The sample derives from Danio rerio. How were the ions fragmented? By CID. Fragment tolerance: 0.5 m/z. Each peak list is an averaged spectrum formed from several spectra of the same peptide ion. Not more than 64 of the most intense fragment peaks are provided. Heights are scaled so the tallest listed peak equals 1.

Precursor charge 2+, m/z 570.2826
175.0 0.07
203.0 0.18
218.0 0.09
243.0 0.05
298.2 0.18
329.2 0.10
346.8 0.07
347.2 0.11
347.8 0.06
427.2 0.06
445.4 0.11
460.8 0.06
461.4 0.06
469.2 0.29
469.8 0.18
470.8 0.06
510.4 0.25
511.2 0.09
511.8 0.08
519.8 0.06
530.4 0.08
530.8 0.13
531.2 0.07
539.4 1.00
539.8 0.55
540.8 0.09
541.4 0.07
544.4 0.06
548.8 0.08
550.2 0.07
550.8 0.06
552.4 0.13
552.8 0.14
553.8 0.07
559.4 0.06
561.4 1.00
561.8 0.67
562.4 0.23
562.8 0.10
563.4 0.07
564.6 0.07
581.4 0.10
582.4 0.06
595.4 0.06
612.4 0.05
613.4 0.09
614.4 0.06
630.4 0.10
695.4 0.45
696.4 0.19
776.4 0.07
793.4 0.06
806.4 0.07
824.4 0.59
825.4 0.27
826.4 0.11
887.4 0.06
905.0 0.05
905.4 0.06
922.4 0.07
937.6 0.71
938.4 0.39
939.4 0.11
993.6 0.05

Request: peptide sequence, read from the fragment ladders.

The precursor is at m/z 570.2826, its charge is 2+, and its neutral mass is 1138.551 Da.

y series from the C-terminal end, starting value H2O + H+ (19.018):
y2 218.0: +199.0 = perhaps A + K/Q (order unknown)
y3 347.2: +129.2 = E
y4 510.4: +163.2 = Y
y5 581.4: +71.0 = A
y6 695.4: +114.0 = N
y7 824.4: +129.0 = E
y8 937.6: +113.2 = L/I
The last y ion falls 202.0 short of MH+, which corresponds to perhaps A + M, or C + V, or D + S, or T + T (order unknown)

b fragments, read from the N-terminus, starting with one proton (1.007):
b2 203.0: +202.0 = perhaps A + M, or C + V, or D + S, or T + T (order unknown)
b4 445.4: +242.4 = perhaps E + L/I, or K/Q + N (order unknown)
b5 559.4: +114.0 = N
b6 630.4: +71.0 = A
b7 793.4: +163.0 = Y
b8 922.4: +129.0 = E
b9 993.6: +71.2 = A
Delta mass, final b ion to full peptide (MH+ minus water): 127.9 = K/Q

Putting the steps together: {202.0}LENAYEA(K/Q). This is not a full sequence. Mass does not tell L from I, so L stands for either.

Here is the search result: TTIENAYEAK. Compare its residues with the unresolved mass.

202.0 Da is TT, whose residues add up to 202.095.
Its calculated mass is 1138.551 Da, and the precursor gives 1138.551.

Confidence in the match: firm
Interpreted peaks: 203.0 = b2; 218.0 = y2; 298.2 = b3-18; 329.2 = y3-18; 347.2 = y3; 427.2 = b4-18; 445.4 = b4; 469.2 = y8^2; 510.4 = y4; 511.2 = y4 M+1; 519.8 = y9^2; 541.4 = b5-18; 559.4 = b5; 561.4 = prec-18^2; 581.4 = y5; 612.4 = b6-18; 613.4 = b6-17; 630.4 = b6; 695.4 = y6; 696.4 = y6 M+1; 776.4 = b7-17; 793.4 = b7; 806.4 = y7-18; 824.4 = y7; 825.4 = y7 M+1; 905.4 = b8-17; 922.4 = b8; 937.6 = y8; 938.4 = y8 M+1; 993.6 = b9